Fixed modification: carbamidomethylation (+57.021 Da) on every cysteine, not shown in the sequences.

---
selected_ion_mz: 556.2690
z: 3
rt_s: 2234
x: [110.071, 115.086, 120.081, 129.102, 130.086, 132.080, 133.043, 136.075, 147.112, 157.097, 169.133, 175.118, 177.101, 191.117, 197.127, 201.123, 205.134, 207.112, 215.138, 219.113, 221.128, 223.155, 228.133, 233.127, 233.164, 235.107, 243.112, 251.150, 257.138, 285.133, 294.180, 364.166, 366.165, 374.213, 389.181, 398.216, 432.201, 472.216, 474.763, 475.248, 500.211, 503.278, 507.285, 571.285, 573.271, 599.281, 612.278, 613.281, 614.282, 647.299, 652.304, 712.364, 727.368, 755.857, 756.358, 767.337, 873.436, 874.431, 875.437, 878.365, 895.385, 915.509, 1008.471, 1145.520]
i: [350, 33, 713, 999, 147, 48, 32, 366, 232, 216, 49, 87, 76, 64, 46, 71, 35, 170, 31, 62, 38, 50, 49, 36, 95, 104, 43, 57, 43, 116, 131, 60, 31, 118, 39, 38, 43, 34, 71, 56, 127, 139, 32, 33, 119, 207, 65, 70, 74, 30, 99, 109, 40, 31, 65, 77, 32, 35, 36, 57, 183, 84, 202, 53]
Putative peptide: GVAFFHLQDYDQAR
Match confidence: 0.99
Modified residues: none | Chemical formula: C76H107N21O22 | Error: -2.9 ppm | Matched intensity: 60% | Backbone bonds with an ion: 9 of 13 | Protein match: Tetratricopeptide repeat protein 9C (TTC9C, Q8N5M4) | Location: 115-128 | Taxon: Homo sapiens | Measured neutral mass: 1665.785 Da | Residues the ladder does not order: G1-V2, Y10-D11, Q12-A13
Peak identities: Imm-H at 110.071; Imm-F at 120.081; a2 at 129.102; Imm-Y at 136.075; b2 at 157.097; y1 at 175.118; int AF-CO at 191.117; int AF at 219.113; int HL-CO at 223.155; b3 at 228.133; int HL at 251.150; int FH-CO at 257.138; int FH at 285.133; y3 at 374.213; int FHL at 398.216; int FFH at 432.201; y4-NH3 at 472.216; y9^2 at 573.271; b11^2 at 647.299; y5 at 652.304; y12^2 at 755.857; y6 at 767.337; y7-NH3 at 878.365; y7 at 895.385; y8 at 1008.471; y9 at 1145.520

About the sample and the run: In terms of species, the sample is from Homo sapiens. Peptide fragmentation: HCD.